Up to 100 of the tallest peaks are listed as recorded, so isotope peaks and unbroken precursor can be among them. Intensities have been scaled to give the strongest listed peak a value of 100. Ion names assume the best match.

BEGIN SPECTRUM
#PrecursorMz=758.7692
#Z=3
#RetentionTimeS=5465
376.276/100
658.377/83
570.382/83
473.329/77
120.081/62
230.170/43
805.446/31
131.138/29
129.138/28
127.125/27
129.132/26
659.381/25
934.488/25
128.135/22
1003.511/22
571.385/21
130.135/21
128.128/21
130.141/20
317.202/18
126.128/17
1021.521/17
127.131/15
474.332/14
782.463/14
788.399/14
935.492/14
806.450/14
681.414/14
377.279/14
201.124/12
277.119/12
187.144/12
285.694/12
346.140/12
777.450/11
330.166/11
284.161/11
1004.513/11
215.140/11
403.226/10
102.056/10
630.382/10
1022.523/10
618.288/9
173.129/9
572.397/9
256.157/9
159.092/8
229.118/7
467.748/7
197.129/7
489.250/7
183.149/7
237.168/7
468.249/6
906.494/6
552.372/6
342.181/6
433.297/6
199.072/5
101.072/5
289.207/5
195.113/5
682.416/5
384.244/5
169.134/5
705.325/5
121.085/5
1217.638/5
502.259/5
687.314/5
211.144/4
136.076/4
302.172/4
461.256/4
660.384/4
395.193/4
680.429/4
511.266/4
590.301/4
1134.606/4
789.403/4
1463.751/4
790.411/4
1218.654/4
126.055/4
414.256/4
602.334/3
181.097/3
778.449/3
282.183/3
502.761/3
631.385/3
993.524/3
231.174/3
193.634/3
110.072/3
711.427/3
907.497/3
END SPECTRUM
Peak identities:
376.28 y1 +K(tmt)
473.33 y2 +P
237.17 y2^2+
570.38 y3 +P
285.69 y3^2+
317.20 b1 +(tmt)-S
414.26 b2 +P
658.38 b4 +PF
805.45 b5 +F
934.49 b6 +E
1021.52 b7 +S
1134.61 b8 +L
1463.75 b11 +TLD
552.37 y3-H2O
680.43 y4-H2O
681.41 y4-NH3
1003.51 b7-H2O
1217.64 b9-H2O
289.21 a1
630.38 a4
777.45 a5
906.49 a6
993.52 a7
173.13 internal SL-CO
187.14 internal LT-CO
195.11 internal PP
197.13 internal LT-H2O
201.12 internal SL
215.14 internal LT
229.12 internal LD
277.12 internal FE
284.16 internal SLT-H2O
302.17 internal SLT
330.17 internal ESL
342.18 internal PPF
489.25 internal PPFF
705.33 internal PPFFES
101.07 immonium Q
102.06 immonium E
120.08 immonium F
230.17 intact tag
126.13 tag reporter
127.13 tag reporter
127.13 tag reporter
128.13 tag reporter
128.14 tag reporter
129.13 tag reporter
129.14 tag reporter
130.14 tag reporter
130.14 tag reporter
131.14 tag reporter
121.09 immonium F iso1
231.17 intact tag iso1
377.28 y1 iso1
474.33 y2 iso1
571.39 y3 iso1
631.39 a4 iso1
659.38 b4 iso1
660.38 b4 iso2
682.42 y4-NH3 iso1
778.45 a5 iso1
806.45 b5 iso1
907.50 a6 iso1
935.49 b6 iso1
1004.51 b7-H2O iso1
1022.52 b7 iso1
Shortlist:
- (tmt)-SPPFFESLTLDLQPPK(tmt) (99%)
Bond coverage: 11 of 15; Source protein: Cytoplasmic aconitate hydratase (Aco1, P28271); Residues: 645-660; Protein's organism: Mus musculus; Precursor neutral mass: 2273.286 Da; Residues the ladder does not order: P3-F4, T9-D11, L12-Q13

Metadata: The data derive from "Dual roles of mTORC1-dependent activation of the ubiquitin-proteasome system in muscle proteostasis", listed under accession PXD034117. The specimen is from Mus musculus. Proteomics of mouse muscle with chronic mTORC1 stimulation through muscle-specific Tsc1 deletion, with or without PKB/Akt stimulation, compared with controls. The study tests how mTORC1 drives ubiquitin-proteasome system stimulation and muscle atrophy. The sample: material: skeletal muscle. Protein digestion was performed with trypsin. The instrument in this experiment was Q Exactive HF.